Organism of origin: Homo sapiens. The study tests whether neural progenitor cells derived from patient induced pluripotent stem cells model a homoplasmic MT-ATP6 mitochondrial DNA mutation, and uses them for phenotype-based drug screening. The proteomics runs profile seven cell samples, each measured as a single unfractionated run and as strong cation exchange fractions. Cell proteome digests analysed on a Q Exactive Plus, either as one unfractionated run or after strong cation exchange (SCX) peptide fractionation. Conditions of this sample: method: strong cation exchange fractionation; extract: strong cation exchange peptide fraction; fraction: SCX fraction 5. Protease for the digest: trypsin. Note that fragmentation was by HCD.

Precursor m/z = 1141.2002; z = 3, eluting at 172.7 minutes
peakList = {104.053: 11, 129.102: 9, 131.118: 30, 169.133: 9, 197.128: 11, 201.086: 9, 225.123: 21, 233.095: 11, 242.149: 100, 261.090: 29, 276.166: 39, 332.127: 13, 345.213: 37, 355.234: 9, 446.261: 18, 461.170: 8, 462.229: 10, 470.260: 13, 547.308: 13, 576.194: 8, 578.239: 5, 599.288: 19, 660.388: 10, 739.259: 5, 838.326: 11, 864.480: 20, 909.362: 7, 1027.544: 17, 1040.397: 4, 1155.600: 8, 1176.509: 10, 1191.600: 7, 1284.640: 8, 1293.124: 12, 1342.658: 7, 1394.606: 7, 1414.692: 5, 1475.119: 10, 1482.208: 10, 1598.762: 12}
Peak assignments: 345.21 y_3+; 446.26 y_4+; 547.31 y_5+; 660.39 y_6+; 864.48 y_8+; 1027.54 y_9+; 1155.60 y_10+; 1284.64 y_11+; 1598.76 y_15+; 1191.60 y_23++; 261.09 b_2+; 332.13 b_3+; 461.17 b_4+; 576.19 b_5+; 739.26 b_6+; 838.33 b_7+; 1040.40 b_9+; 129.10 y_1-H2O+; 1414.69 y_27-H2O++; 233.10 a_2+; 201.09 internal-EA; 104.05 Imm-M
Peptide call: MEAEDYVMAVVDKAAEAGGAEEQYGFLTTPTK
Posterior probability: 99%
Molecular formula: C149H229N35O53S2
Theoretical neutral mass: 3420.5741 Da
Error: +1.4 ppm
Share of listed intensity explained: 45%
Protein: Microtubule-associated protein 1B (MAP1B, P46821)
Location: 1039-1070
Protein's organism: Homo sapiens
Precursor neutral mass: 3420.579 Da
Order not fixed by the main ion series: M1-E2, M8-A9, V10-A17, G18-E21, G25-F26, P30-K32